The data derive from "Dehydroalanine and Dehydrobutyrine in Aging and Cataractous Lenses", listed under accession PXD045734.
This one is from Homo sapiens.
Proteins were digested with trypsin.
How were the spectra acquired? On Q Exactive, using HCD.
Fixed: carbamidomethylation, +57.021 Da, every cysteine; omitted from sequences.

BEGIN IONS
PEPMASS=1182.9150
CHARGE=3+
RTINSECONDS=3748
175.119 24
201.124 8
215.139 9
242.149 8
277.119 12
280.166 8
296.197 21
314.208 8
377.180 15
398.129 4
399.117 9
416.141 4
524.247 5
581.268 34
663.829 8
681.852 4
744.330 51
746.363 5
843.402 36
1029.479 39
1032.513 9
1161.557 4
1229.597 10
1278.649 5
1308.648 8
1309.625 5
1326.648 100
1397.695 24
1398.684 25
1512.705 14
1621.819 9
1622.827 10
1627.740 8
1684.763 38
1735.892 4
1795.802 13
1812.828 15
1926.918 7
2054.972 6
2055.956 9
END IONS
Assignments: 175.119 [y1 +R], 377.180 [y3 +SD], 524.247 [y4 +F], 581.268 [y5 +G], 744.330 [y6 +Y], 843.402 [y7 +V], 1029.479 [y8 +W], 1229.597 [y10 +SL], 1326.648 [y11 +P], 663.829 [y11^2], 1397.695 [y12 +A], 1512.705 [y13 +D], 1627.740 [y14 +D], 1684.763 [y15 +G], 1812.828 [y16 +Q], 201.124 [b2 +IS], 314.208 [b3 +L], 1278.649 [b12], 1621.819 [b15 +TIE], 1308.648 [y11-H2O], 1309.625 [y11-NH3], 1795.802 [y16-NH3], 296.197 [b3-H2O], 215.139 [internal-TI], 242.149 [internal-IQ], 277.119 [internal-FE], 416.141 [internal-QGDD], 1622.827 [b15+i]
Likeliest peptide: ISLFEGANFKGNTIEIQGDDAPSLWVYGFSDR - confident
Monoisotopic mass: 3545.7103 Da
Precursor mass error: +3.6 ppm
Bond coverage: 18 of 31
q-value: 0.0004
Protein match: Beta-crystallin B1 (CRYBB1, P53674)
Protein positions: 151-182
Precursor neutral mass: 3545.723 Da
Residues the ladder does not order: I1-S2, F4-N12, T13-E15, S23-L24, S30-D31